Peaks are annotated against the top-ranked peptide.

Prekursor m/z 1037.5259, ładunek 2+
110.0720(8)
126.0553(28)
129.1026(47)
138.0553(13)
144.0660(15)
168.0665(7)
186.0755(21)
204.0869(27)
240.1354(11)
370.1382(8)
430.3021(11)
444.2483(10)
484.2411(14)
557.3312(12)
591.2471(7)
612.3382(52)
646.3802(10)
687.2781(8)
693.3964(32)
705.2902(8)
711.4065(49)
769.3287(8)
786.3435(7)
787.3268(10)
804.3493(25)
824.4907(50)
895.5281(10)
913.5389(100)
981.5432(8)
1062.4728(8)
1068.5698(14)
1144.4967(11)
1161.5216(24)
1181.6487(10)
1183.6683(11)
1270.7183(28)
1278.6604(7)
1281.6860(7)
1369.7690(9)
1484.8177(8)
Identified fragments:
mz,ion
430.3021,y4
444.2483,internal SEKV
484.2411,internal PGLSE
591.2471,b7
612.3382,internal PGLSEK
646.3802,y6
687.2781,b8-H2O
705.2902,b8
786.3435,b9-H2O
787.3268,b9-NH3
804.3493,b9
895.5281,y9-H2O
913.5389,y9
1144.4967,b13-NH3
1161.5216,b13
1183.6683,y12
1270.7183,y13
1369.7690,y14
ID: SSGSSGQNVSGNVPGLSEKVLA
Conf.: 0.90
Alternative assignments: none found
Elemental formula: C85H144N26O34 | Monoisotopic mass: 2073.0338 Da | Share of listed intensity explained: 47% | Backbone bonds with an ion: 7 of 21 | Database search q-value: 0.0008

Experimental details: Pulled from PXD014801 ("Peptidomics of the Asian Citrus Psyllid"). The specimen is from Diaphorina citri. Take into account that no protease digestion was applied to these peptides. Spectra from Orbitrap Fusion Lumos.